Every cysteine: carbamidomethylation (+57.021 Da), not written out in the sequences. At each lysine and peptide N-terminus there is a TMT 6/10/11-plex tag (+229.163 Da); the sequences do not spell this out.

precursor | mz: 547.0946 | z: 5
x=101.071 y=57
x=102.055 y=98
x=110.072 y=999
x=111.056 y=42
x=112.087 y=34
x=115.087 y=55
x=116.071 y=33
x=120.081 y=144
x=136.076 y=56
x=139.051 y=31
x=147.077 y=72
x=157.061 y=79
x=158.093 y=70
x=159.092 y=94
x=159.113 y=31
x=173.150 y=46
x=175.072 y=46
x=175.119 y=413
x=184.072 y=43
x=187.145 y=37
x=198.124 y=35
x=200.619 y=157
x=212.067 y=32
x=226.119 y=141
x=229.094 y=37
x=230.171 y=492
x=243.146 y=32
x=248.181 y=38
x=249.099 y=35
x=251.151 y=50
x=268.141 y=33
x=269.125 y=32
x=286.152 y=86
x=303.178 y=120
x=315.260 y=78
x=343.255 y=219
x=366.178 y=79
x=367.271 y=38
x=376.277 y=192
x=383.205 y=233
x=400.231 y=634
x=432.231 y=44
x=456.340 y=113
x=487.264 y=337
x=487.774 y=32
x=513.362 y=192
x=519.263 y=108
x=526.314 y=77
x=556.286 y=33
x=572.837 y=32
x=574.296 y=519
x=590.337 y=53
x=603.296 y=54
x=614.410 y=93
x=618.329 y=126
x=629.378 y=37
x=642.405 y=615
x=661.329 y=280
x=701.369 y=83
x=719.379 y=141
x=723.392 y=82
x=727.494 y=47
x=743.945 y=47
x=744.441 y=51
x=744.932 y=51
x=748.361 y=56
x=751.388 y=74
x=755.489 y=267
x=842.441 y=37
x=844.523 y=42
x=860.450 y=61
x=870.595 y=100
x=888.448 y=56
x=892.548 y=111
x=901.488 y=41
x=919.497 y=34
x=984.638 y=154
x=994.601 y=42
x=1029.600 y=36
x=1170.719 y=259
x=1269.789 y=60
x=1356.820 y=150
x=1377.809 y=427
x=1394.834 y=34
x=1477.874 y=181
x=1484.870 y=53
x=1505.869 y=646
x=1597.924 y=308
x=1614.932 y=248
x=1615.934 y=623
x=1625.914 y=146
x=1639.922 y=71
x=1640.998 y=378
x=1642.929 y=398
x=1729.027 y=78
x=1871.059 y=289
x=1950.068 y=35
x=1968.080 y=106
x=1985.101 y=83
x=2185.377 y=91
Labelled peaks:
  175.119 y1
  303.178 y2
  400.231 y3
  200.619 y3(2+)
  487.264 y4
  574.296 y5
  661.329 y6
  748.361 y7
  343.255 b1
  456.340 b2
  513.362 b3
  642.405 b4
  755.489 b5
  892.548 b6
  1377.809 b10
  1505.869 b11
  1642.929 b12
  158.093 y1-17
  286.152 y2-17
  383.205 y3-17
  556.286 y5-18
  1625.914 b12-17
  315.260 a1
  614.410 a4
  727.494 a5
  1477.874 a11
  1614.932 a12
  147.077 SS-28 internal
  157.061 SS-18 internal
  175.072 SS internal
  198.124 PQ-28 internal
  226.119 PQ internal
  229.094 NN internal
  251.151 LH internal
  101.071 immonium Q
  102.055 immonium E
  110.072 immonium H
  112.087 immonium R-17
  230.171 whole tag
Match: LLGELHTLRDQHLNNSSSSPQR (near certain, 99%)
Elemental formula: C112[13C]4H192N37[15N]O38
Calculated monoisotopic mass: 2730.4364 Da
Mass error: +0.1 ppm
Cleavages seen: 16 of 21
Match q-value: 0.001
Protein: Pericentriolar material 1 protein (PCM1, Q15154)
Location: 413-434
Protein's organism: Homo sapiens
Measured neutral mass: 2730.437 Da

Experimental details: Sample from Homo sapiens. Sample details: strain: iPSC line with NKX2-1 GFP and SFTPC tdTomato reporters; material: iPSC-derived alveolar epithelial type 2 cells; genotype: doxycycline-inducible KRAS G12D in AAVS1; extract: whole proteome; tmt mix: doxycycline vs vehicle. Proteins were cut into peptides with trypsin. The spectra were recorded on Q Exactive HF-X. The peak lists were processed by MaxQuant, which moves fragments of known charge to their 1+ m/z.